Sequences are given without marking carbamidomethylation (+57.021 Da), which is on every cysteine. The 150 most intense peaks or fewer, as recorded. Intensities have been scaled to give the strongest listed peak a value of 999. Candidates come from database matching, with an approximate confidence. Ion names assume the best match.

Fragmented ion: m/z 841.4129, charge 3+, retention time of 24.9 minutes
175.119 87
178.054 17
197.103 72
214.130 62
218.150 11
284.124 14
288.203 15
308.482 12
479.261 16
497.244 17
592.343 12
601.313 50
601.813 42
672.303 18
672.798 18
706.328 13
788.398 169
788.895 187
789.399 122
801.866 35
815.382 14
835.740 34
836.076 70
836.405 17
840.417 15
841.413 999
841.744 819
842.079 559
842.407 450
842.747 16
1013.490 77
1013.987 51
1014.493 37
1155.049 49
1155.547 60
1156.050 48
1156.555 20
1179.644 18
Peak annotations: y1 (175.119), y2 (288.203), y10 (1179.644), y20²⁺ (1013.490), y23²⁺ (1155.049), b2 (214.130), b5 (497.244), b15²⁺ (672.303), b2-NH3 (197.103), precursor-NH3³⁺ (835.740), precursor³⁺ (841.413), internal PGE (284.124), b15²⁺ 13C (672.798), precursor-NH3³⁺ 13C (836.076), precursor-NH3³⁺ 13C2 (836.405), precursor³⁺ 13C (841.744), precursor³⁺ 13C2 (842.079), precursor³⁺ 13C3 (842.407), y20²⁺ 13C (1013.987), y20²⁺ 13C2 (1014.493), y23²⁺ 13C (1155.547), y23²⁺ 13C2 (1156.050), y23²⁺ 13C3 (1156.555)
Peptide call: GRPGEPPAASSAAGDAGWPNKHTLR, carrying a sodium ion in place of a proton (+21.982 Da) at an undetermined site - tentative

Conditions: The biological source of the sample is Homo sapiens. Conditions of this sample: strain: HepG2; material: cells; genotype: FLAG-tagged Fam20C overexpression; extract: anti-FLAG immunoprecipitation, in-gel digest. Digestion: trypsin. Instrument: Q Exactive, HCD.